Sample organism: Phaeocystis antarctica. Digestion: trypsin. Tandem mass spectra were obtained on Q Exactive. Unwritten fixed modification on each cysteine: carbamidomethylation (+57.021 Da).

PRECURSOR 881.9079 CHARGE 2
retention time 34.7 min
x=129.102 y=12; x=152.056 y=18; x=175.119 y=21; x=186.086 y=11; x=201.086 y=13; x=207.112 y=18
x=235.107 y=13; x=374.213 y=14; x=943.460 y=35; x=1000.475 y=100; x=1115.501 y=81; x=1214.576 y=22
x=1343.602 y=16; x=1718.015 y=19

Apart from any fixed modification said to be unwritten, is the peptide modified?
No modifications to list.

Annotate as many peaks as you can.
175.119: y1
186.086: int NA
201.086: int AE
207.112: a2
235.107: b2
374.213: y3
943.460: y9
1000.475: y10
1115.501: y11
1214.576: y12
1343.602: y13

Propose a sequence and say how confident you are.
SFNAEVDGPANSAEAQR
Chance of being right: 90%
Could also be: none in contention

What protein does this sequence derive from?
Hexosyltransferase (PANT1444_LOCUS10858, A0A7S0EPK1), residues 27 to 43.

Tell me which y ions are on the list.
y1, y3, y9, y10, y11, y12 and y13.

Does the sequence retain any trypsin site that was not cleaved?
None.